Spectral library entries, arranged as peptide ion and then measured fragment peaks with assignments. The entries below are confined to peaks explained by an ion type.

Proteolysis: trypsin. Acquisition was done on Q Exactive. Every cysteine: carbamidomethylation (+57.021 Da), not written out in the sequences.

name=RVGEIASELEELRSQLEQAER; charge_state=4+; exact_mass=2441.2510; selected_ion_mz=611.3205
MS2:
175.119: 60 y1
215.140: 13 int EI-CO
243.134: 17 int EI
442.241: 78 b4
503.257: 36 y4
527.330: 17 a5
555.326: 86 b5
598.368: 19 a6
626.362: 60 b6
632.301: 14 y5
679.855: 13 y11 2+
695.385: 22 b7-H2O
713.394: 14 b7
744.377: 15 y12 2+
814.443: 15 a8
842.438: 100 b8
960.477: 14 y8
How sure: confident

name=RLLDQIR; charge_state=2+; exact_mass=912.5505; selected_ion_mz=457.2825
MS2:
84.045: 10 immonium Q-NH3
86.097: 100 immonium L/I
101.072: 4 immonium Q
112.087: 7 immonium R-NH3
157.109: 4 y1-H2O
158.093: 6 y1-NH3
175.119: 23 y1
416.262: 14 y3
481.278: 5 b4-NH3
498.305: 16 b4
626.363: 10 b5
644.375: 5 y5
757.459: 5 y6
How sure: confident

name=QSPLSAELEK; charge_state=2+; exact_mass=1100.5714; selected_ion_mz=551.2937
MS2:
84.045: 30 immonium E-H2O
84.081: 25 immonium K-NH3
86.097: 100 immonium L/I
101.072: 29 a1
102.056: 21 immonium E
129.102: 50 y1-H2O
130.087: 22 y1-NH3
147.113: 54 y1
159.077: 21 int SA
183.149: 69 int PL-CO
188.103: 40 a2
198.088: 60 b2-H2O
199.071: 15 b2-NH3
211.144: 21 int PL
216.098: 25 b2
258.145: 18 y2-H2O
276.155: 22 y2
288.119: 14 int SAE
296.124: 30 b3-NH3
389.239: 18 y3
498.257: 15 int PLSAE
518.282: 15 y4
589.320: 27 y5
676.352: 86 y6
789.438: 24 y7
886.488: 67 y8
How sure: confident

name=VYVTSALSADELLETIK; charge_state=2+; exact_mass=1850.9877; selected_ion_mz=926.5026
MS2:
129.102: 9 y1-H2O
130.087: 4 y1-NH3
136.076: 53 immonium Y
147.113: 11 y1
173.129: 9 int VT-CO
201.123: 17 int VT
235.144: 85 a2
242.114: 5 int TSA-H2O
260.124: 11 int TSA
263.139: 100 b2
346.176: 9 int YVT-H2O
361.245: 11 y3
362.207: 15 b3
364.186: 5 int YVT
463.255: 5 b4
472.275: 6 y4-H2O
490.287: 19 y4
603.313: 10 b6-H2O
603.371: 13 y5
960.523: 5 y8
1031.561: 16 y9
1118.594: 51 y10
1231.679: 28 y11
1302.714: 12 y12
1389.748: 20 y13
1490.797: 22 y14
1589.865: 11 y15
How sure: confident